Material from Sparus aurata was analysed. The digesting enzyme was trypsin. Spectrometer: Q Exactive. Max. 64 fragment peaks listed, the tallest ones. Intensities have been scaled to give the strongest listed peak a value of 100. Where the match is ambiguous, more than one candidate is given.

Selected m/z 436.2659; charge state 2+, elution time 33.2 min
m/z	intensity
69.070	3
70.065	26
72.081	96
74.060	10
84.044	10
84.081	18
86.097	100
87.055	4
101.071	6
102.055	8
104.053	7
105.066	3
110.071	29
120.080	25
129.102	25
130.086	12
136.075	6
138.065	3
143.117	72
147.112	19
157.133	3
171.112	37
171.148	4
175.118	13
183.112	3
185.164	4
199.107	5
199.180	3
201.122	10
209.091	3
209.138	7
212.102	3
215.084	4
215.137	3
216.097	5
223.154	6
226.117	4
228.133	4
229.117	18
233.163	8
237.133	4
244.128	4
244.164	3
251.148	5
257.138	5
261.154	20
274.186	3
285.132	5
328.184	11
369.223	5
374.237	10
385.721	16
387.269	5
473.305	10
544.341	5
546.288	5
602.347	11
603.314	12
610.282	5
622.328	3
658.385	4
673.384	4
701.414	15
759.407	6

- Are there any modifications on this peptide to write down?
  None to report.

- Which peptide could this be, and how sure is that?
  AVVEVINK
Confidence: 99%

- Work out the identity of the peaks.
  72.081: imm(V), 84.044: imm(E-H2O), 84.081: imm(K-NH3), 86.097: imm(L/I), 87.055: imm(N), 102.055: imm(E), 129.102: y1-H2O, 130.086: y1-NH3, 143.117: a2, 147.112: y1, 171.112: b2, 201.122: internal VE-CO, 228.133: internal IN, 229.117: internal VE, 244.128: y2-NH3, 261.154: y2, 328.184: internal VVE, 374.237: y3, 473.305: y4, 602.347: y5, 701.414: y6